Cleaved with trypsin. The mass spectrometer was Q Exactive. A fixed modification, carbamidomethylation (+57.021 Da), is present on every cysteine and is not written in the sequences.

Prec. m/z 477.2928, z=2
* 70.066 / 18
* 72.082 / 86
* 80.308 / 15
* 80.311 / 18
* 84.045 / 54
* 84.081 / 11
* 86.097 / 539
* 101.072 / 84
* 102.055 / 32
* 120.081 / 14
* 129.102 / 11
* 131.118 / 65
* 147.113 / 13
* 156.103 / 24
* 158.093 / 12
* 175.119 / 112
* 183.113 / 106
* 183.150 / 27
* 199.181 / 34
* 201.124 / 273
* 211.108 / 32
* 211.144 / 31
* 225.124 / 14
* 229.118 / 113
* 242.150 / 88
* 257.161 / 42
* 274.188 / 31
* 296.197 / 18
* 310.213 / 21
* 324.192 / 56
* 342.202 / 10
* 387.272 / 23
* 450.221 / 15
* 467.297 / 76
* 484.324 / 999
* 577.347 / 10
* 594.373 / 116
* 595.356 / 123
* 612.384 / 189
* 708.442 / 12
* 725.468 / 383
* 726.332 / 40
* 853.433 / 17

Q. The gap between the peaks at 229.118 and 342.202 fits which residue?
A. Observed 113.084, residue mass 113.084, matched to leucine or isoleucine (L/I).

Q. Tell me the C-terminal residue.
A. R, that is, arginine.

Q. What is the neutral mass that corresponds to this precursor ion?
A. Evaluating 2 × (m/z − 1.00728) gives 952.571 Da.

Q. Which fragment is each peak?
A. 175.119: y1 +R, 274.188: y2 +V, 387.272: y3 +I, 484.324: y4 +P, 612.384: y5 +Q, 725.468: y6 +L, 229.118: b2 +EV, 342.202: b3 +L, 158.093: y1-17, 257.161: y2-17, 467.297: y4-17, 595.356: y5-17, 708.442: y6-17, 211.108: b2-18, 324.192: b3-18, 102.055: a1, 201.124: a2, 183.150: int(PI-28), 211.144: int(PI), 242.150: int(LQ), 310.213: int(PIV), 70.066: P immonium, 72.082: V immonium, 84.045: E-18 immonium, 86.097: L/I immonium, 101.072: Q immonium

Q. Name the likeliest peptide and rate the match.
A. EVLQPIVR
ID confidence: confident, 99%

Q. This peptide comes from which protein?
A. M18 family aminopeptidase (apeB, A0A0B7GVI8, Treponema phagedenis), residues 132 to 139.